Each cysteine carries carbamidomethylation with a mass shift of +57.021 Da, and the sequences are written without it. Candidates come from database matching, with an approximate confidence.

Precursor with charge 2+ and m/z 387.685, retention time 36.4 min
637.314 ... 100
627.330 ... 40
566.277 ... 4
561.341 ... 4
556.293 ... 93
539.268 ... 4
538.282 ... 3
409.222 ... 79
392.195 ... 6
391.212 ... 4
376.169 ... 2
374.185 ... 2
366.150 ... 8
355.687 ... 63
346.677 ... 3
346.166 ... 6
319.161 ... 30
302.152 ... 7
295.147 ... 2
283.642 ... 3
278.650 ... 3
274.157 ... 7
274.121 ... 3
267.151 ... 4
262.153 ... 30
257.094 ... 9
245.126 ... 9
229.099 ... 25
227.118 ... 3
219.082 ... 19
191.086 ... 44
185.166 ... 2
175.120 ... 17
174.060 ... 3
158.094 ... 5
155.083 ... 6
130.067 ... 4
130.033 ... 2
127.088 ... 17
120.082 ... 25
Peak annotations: imm(F) at 120.08, b2-CH4SO at 155.08, y1-NH3 at 158.09, y1 at 175.12, a2 at 191.09, b2 at 219.08, y2-NH3 at 245.13, y2 at 262.15, int(FF-CO) at 267.15, y4 2+ at 278.65, int(FF) at 295.15, b3-CH4SO at 302.15, p-CH4SO 2+ at 355.69, b3 at 366.15, y3-H2O at 391.21, y3-NH3 at 392.20, y3 at 409.22, y4-H2O at 538.28, y4-NH3 at 539.27, y4 at 556.29, y5 at 627.33
Proposed peptide: M(ox)AFFSR - high
PTMs: oxidation on M1; Formula: C35H51N9O9S; Calculated monoisotopic mass: 773.3530 Da; Share of listed intensity explained: 67%; Cleavages seen: 5 of 5

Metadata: The material is from Homo sapiens. The proteins were cleaved with trypsin. Fragmentation used: HCD.